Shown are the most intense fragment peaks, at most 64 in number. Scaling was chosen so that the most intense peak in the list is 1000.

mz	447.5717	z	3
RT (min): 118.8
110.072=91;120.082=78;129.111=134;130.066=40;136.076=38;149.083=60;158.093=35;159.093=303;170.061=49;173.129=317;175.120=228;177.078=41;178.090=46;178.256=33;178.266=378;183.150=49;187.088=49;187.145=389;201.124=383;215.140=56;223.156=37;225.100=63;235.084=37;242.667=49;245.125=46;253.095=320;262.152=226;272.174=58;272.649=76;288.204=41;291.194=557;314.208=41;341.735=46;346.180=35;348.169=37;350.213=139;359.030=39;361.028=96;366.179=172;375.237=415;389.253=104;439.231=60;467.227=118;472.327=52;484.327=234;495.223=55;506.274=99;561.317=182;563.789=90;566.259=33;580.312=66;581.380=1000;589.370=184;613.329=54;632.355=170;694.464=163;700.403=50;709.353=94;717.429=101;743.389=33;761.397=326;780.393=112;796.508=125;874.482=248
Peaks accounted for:
- immonium H, 110.07
- y1-NH3, 158.09
- immonium W, 159.09
- y1, 175.12
- a2, 187.15
- b2, 215.14
- y2-NH3, 245.13
- y2, 262.15
- y4-NH3^2, 272.65
- b6-H2O^2, 346.18
- LDH internal, 366.18
- y3, 375.24
- a4, 439.23
- b4, 467.23
- DHIE internal, 495.22
- y8^2, 506.27
- y4, 561.32
- y9^2, 563.79
- b5, 580.31
- y5, 632.36
- b6, 709.35
- y6-H2O, 743.39
- y6, 761.40
- b7, 780.39
- y7, 874.48
Shortlist: {"TLDHIEAWLSR": 0.99}
Mods: none
Elemental formula: C60H93N17O18
Calculated mass: 1339.6884 Da
Precursor error: +3.6 ppm
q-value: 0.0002
Protein: 1-(5-phosphoribosyl)-5-[(5-phosphoribosylamino)methylideneamino] imidazole-4-carboxamide isomerase (hisA, Q2KE60)
Species: Rhizobium etli
Observed mass: 1339.693 Da
Order taken from the database: T1-L2

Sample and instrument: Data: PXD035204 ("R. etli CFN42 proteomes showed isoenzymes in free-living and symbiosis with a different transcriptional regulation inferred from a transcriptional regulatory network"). The sample comes from Rhizobium etli CFN 42. Sample details: strain: CFN42; material: bacteroids from root nodules; setting: symbiosis with Phaseolus vulgaris; time: 18 days post-inoculation. Enzymatic digestion was performed using trypsin. For these measurements the instrument was LTQ and fragmentation was done by HCD.